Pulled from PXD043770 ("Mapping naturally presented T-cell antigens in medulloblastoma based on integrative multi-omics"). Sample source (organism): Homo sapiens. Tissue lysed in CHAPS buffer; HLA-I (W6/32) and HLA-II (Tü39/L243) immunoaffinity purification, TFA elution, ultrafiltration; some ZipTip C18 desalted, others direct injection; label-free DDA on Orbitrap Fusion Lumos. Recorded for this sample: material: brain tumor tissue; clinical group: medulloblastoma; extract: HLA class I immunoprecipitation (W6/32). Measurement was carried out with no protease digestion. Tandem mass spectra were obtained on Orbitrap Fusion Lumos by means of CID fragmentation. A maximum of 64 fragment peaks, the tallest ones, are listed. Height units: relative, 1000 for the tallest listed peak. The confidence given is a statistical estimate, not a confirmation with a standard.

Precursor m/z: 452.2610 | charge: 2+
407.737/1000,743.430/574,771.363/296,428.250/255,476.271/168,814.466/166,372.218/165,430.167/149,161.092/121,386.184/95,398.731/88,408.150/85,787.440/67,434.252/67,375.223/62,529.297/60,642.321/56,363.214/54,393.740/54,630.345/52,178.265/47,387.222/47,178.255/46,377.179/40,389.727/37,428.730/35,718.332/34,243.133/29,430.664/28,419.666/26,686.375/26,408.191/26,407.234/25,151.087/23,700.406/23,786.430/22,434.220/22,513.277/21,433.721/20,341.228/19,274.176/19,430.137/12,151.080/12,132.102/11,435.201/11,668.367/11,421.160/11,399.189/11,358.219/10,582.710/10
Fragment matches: 161.09 y2, 274.18 y3, 363.21 b7-H2O^2, 372.22 b7^2, 375.22 y4, 387.22 int(TTIA), 398.73 b8-H2O^2, 407.74 b8^2, 428.25 b4, 476.27 y5, 529.30 b5, 630.35 b6, 743.43 b7, 814.47 b8
ID: KEAVTTIAA - near certain, 99%
Chemical formula: C39H70N10O14 | Calculated monoisotopic mass: 902.5073 Da | Error: +0.2 ppm | Share of listed intensity explained: 65% | Bonds covered: 5 of 8 | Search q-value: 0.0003 | Organism: Homo sapiens | Measured neutral mass: 902.507 Da | Order not shown by the fragments: K1-V4